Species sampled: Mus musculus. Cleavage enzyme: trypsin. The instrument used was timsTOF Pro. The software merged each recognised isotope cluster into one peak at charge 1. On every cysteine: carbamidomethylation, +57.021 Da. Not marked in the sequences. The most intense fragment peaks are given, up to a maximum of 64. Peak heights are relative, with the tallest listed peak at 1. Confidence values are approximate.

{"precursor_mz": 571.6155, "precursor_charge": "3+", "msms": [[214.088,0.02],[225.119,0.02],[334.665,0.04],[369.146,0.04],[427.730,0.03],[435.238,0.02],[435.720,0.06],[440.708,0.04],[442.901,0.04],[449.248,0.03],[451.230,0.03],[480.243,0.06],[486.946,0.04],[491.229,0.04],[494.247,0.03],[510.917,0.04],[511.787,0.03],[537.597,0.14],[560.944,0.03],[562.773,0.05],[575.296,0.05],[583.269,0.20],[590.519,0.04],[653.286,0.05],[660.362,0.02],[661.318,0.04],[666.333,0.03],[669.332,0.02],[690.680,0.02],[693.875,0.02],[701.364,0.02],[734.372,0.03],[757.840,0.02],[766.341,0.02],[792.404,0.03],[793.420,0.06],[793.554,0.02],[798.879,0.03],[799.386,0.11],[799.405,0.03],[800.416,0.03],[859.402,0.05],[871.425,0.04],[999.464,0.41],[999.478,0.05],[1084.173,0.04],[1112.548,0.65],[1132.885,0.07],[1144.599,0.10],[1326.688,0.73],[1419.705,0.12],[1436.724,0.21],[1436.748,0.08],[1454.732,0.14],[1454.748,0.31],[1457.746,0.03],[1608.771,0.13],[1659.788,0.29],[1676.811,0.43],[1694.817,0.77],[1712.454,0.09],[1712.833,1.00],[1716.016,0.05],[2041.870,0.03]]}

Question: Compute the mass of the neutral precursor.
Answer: (m/z − 1.00728) × 3 = 1711.825 Da.

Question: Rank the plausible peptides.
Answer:
1. EEQK[hydroxyisobutyryl]LEAHSDWVR, probability 90%

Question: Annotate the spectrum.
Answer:
1712.833  precursor
1326.688  y10
1112.548  y9
999.464  y8
1436.724  y11-H2O
583.269  b4-H2O
1454.732  y11
799.386  y6
435.720  y7^2+
575.296  y4
442.901  y10^3+
491.229  y8-H2O^2+
369.146  b3-H2O
451.230  LEAH internal
792.404  y12^2+